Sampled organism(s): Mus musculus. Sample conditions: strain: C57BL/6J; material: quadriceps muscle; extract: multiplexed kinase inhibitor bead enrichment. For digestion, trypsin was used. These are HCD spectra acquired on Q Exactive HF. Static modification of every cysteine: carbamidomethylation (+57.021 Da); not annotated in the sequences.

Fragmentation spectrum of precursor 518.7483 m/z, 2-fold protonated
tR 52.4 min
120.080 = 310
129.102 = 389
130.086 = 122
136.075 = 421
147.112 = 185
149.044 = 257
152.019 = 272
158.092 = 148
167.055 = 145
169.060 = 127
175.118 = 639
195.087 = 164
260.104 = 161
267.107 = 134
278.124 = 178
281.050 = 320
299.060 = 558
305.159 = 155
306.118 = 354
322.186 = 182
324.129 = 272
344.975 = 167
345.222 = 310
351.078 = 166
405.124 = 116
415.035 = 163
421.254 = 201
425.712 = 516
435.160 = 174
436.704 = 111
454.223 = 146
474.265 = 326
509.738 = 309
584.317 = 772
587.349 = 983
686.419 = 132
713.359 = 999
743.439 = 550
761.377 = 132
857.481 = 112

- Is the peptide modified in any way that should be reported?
  Negative.

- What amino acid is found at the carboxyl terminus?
  R, that is, arginine.

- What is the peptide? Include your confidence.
  EGHEYVFR
Confidence: probable
Lower-ranked matches: n/a

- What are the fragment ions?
  713.36 y5
584.32 y4
175.12 y1
425.71 y6++
136.08 imm. Y
306.12 b3-H2O
120.08 imm. F
509.74 parent-H2O++
324.13 b3
421.25 y3
322.19 y2
435.16 b4-H2O
195.09 int GH
305.16 y2-NH3
158.09 y1-NH3
454.22 y7++
267.11 int HE
169.06 b2-H2O

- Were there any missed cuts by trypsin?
  No site was missed.

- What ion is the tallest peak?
  m/z 713.359 is due to y5, that is, the last 5 residues (EYVFR), charge 1+.

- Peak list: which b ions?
  b3.

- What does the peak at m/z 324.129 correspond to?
  The identity of the m/z 324.129 peak is b3: the first 3 residues (EGH), charge 1+.